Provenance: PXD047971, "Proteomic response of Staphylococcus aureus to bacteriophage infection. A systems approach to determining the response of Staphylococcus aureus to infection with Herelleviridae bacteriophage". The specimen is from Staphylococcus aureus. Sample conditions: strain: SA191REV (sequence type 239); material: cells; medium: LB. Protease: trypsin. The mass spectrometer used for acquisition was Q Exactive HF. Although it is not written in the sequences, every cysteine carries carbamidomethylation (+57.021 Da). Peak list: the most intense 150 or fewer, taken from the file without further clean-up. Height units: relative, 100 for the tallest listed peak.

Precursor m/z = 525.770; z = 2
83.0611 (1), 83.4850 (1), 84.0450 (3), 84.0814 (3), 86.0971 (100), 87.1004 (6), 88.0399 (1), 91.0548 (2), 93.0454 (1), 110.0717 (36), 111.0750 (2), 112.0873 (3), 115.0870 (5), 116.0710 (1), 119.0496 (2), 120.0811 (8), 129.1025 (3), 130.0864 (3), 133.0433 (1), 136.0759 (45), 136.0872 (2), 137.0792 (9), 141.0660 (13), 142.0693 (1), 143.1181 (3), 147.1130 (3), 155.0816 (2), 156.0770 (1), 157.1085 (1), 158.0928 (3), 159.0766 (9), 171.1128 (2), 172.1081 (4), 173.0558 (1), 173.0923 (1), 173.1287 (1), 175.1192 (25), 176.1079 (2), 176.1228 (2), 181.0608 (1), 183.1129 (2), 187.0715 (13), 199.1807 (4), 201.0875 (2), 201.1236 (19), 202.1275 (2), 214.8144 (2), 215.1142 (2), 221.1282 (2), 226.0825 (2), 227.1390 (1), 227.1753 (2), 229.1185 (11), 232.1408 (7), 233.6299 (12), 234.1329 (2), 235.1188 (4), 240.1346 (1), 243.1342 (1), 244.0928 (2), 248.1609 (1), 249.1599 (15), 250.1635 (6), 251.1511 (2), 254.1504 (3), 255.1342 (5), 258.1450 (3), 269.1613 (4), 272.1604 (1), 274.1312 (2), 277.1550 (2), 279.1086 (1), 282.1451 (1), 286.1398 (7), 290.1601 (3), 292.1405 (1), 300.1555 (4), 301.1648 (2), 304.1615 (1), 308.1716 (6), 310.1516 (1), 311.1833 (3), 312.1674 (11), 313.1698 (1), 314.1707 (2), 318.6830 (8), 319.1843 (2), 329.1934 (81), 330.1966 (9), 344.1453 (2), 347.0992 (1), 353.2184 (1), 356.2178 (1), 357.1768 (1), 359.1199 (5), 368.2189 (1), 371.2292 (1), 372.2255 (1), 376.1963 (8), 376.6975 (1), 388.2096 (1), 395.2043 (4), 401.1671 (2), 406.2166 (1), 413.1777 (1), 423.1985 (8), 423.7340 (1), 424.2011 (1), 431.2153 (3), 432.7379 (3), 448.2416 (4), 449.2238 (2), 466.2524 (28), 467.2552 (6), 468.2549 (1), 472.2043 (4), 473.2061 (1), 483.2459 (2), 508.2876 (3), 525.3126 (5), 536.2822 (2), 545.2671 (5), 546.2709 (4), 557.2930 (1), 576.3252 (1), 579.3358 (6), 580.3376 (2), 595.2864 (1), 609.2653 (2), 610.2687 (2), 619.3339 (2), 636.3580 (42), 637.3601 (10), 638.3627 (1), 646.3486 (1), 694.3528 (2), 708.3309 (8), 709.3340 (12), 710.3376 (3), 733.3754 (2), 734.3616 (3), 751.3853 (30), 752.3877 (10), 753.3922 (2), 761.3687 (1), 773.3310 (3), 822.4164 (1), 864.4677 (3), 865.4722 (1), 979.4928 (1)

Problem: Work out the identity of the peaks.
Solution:
86.0971	L/I immonium
87.1004	L/I immonium iso1
88.0399	D immonium
110.0717	H immonium
111.0750	H immonium iso1
112.0873	R-NH3 immonium
143.1181	int. GL-CO
155.0816	int. PG
157.1085	y_1-H2O+
158.0928	y_1-NH3+
159.0766	a_2+
171.1128	int. GL
173.0558	int. DG
175.1192	y_1+
176.1228	y_1+ iso1
187.0715	b_2+
201.1236	int. DI-CO
202.1275	int. DI-CO iso1
215.1142	y_2-NH3+
229.1185	int. DI
232.1408	y_2+
235.1188	int. HP
251.1511	int. LH
272.1604	a_3+
282.1451	b_3-H2O+
286.1398	int. IDG
292.1405	int. HPG
300.1555	b_3+
308.1716	int. GLH
311.1833	y_3-H2O+
312.1674	y_3-NH3+
313.1698	y_3-NH3+ iso1
318.6830	y_6++
319.1843	y_6++ iso1
329.1934	y_3+
330.1966	y_3+ iso1
344.1453	int. DID
376.1963	y_7++
376.6975	y_7++ iso1
401.1671	int. DIDG
423.1985	int. DGLH
423.7340	y_8-H2O++
424.2011	int. DGLH iso1
432.7379	y_8++
448.2416	y_4-H2O+
449.2238	y_4-NH3+
466.2524	y_4+
467.2552	y_4+ iso1
468.2549	y_4+ iso2
472.2043	b_5+
473.2061	b_5+ iso1
579.3358	y_5+
580.3376	y_5+ iso1
619.3339	y_6-NH3+
636.3580	y_6+
637.3601	y_6+ iso1
638.3627	y_6+ iso2
733.3754	y_7-H2O+
734.3616	y_7-NH3+
751.3853	y_7+
752.3877	y_7+ iso1
753.3922	y_7+ iso2
864.4677	y_8+
865.4722	y_8+ iso1
979.4928	y_9+

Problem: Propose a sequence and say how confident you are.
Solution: ADIDGLHPGR [99%]

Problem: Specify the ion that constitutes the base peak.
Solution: For m/z 86.0971, the assignment is L/I immonium: the immonium ion of leucine or isoleucine.

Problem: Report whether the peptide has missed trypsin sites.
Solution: No missed cleavages.

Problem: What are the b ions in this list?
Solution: b2, b3 and b5.

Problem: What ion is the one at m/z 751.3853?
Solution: m/z 751.3853 is identified as y_7+, representing the last 7 residues (DGLHPGR), charge 1+.